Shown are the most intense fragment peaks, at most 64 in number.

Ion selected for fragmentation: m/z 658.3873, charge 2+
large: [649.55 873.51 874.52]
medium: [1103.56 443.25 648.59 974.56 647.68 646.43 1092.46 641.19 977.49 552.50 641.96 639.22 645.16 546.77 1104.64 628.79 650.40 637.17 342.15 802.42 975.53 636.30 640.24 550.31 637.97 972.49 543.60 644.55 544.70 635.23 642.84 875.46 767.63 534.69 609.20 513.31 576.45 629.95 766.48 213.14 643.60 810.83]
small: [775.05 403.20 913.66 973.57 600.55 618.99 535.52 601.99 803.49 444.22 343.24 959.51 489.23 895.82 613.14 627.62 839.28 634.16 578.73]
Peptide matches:
1) VLETPILFQGAK, very high
Modified residues: none
Calculated mass: 1314.7547 Da
Mass error: +4.0 ppm
Explained intensity: 41%
Bonds covered: 5 of 11
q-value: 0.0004
Species: Streptococcus agalactiae
Neutral mass: 1314.760 Da
Fragment annotation: [(649.55, "parent-H2O^2"), (873.51, "y8"), (874.52, "y8 iso1"), (1103.56, "y10"), (443.25, "b4"), (974.56, "y9"), (552.50, "y10^2"), (1104.64, "y10 iso1"), (342.15, "b3"), (975.53, "y9 iso1"), (550.31, "y5"), (766.48, "b7"), (213.14, "b2"), (403.20, "y4"), (913.66, "b8"), (444.22, "b4 iso1")]

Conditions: The study covers Streptococcus agalactiae FSL S3-026 and Streptococcus dysgalactiae subsp. equisimilis SK1249. Protease for the digest: trypsin. Fragment masses are of low resolution, good to about 0.5 m/z.